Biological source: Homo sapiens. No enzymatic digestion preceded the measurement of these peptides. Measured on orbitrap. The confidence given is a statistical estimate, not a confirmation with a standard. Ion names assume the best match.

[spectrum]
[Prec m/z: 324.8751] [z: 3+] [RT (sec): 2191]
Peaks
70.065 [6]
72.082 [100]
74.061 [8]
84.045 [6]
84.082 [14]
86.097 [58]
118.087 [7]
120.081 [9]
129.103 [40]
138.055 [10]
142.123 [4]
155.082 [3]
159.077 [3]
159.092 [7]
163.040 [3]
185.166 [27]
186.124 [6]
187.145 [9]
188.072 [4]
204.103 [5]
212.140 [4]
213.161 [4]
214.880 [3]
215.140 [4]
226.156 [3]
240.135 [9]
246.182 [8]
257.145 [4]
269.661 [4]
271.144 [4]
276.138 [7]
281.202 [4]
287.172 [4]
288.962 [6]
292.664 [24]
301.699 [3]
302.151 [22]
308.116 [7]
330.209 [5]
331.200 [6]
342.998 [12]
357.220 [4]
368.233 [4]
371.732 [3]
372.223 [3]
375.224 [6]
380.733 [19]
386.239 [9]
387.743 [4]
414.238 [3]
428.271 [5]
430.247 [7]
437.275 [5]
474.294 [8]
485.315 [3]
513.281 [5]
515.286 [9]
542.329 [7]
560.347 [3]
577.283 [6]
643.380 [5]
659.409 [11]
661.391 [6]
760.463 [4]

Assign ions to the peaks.
118.087: y1+ +V
246.182: y2+ +K
375.224: y3+ +E
474.294: y4+ +V
301.699: y5++ +K
659.409: y6+ +G
330.209: y6++
760.463: y7+ +T
380.733: y7++
437.275: y8++ +L
213.161: b2+ +VL
428.271: b8++
371.732: y7-H2O++
372.223: y7-NH3++
185.166: a2+
159.077: internal TG
186.124: internal GK
187.145: internal LT-CO
215.140: internal LT
287.172: internal TGK
386.239: internal TGKV
414.238: internal GKVE
72.082: Imm-V
74.061: Imm-T
84.045: Imm-E-H2O
84.082: Imm-K-NH3
86.097: Imm-L/I

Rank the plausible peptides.
VLTGKVEKV (confidence 0.99)

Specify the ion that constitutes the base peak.
m/z: 72.082 | Ion: Imm-V | Description: the immonium ion of valine

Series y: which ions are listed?
y1, y2, y3, y4, y5, y6, y7 and y8.